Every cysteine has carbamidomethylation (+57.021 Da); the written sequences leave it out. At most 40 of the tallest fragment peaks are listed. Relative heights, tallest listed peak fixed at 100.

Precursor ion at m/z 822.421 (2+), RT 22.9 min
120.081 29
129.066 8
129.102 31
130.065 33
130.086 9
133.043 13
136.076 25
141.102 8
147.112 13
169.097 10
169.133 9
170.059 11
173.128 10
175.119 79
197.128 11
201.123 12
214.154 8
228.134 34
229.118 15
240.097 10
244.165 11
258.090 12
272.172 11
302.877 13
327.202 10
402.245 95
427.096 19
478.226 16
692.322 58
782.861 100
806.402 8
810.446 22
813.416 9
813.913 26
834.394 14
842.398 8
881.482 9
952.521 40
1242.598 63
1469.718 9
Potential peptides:
1. LNVEVDAAPPVDLNR with a sodium ion in place of a proton (+21.982 Da) (unlocalised) - 90%
Protein match: Keratin, type I cuticular Ha5 (Krt35, Q497I4)
Organism: Mus musculus
Neutral mass: 1642.827 Da
Fragment assignments: 175.119 [y1], 402.245 [y3], 810.446 [y7], 881.482 [y8], 952.521 [y9], 228.134 [b2], 327.202 [b3], 478.226 [b4], 692.322 [b6], 834.394 [b8], 1242.598 [b12], 1469.718 [b14], 806.402 [a8], 813.416 [parent-H2O²⁺], 813.913 [parent-NH3²⁺], 141.102 [internal AP-CO], 169.097 [internal AP], 169.133 [internal PV-CO], 197.128 [internal PV], 201.123 [internal DL-CO], 229.118 [internal DL]

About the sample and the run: Organism: Mus musculus. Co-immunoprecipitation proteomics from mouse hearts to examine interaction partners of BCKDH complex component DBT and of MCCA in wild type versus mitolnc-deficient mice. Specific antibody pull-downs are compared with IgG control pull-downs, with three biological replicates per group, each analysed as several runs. Experimental condition: treatment: anti-MCCA antibody pull-down. Cleaved with trypsin. Precursors were fragmented using HCD; instrument: Q Exactive.